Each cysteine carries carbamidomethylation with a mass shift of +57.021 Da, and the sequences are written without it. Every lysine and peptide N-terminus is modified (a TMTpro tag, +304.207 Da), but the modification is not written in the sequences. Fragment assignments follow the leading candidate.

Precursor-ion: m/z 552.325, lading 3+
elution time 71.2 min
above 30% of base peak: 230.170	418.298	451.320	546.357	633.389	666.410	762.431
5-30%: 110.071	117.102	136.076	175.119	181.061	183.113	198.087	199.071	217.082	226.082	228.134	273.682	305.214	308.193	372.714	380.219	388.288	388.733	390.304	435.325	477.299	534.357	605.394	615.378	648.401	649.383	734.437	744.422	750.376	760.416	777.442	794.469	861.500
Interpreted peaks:
- 451.320: y1
- 666.410: y3
- 794.469: y4
- 418.298: b1
- 546.357: b2
- 633.389: b3
- 762.431: b4
- 861.500: b5
- 534.357: y2-H2O
- 648.401: y3-H2O
- 649.383: y3-NH3
- 777.442: y4-NH3
- 388.733: y4-H2O 2+
- 615.378: b3-H2O
- 744.422: b4-H2O
- 390.304: a1
- 605.394: a3
- 734.437: a4
- 199.071: internal SE-H2O
- 217.082: internal SE
- 228.134: internal VQ
- 305.214: tag ion
Ranked matches:
1. LQSEVQNTK	very strong, 99%
Theoretical neutral mass: 1653.9547 Da
Intensity explained: 76%
Backbone bonds with an ion: 7 of 8

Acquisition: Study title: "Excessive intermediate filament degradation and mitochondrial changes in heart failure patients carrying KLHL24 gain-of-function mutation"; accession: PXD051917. The sample was prepared from Homo sapiens. Protease for the digest: trypsin. The fragmentation method was HCD, and the measurements were made on Orbitrap Exploris 480.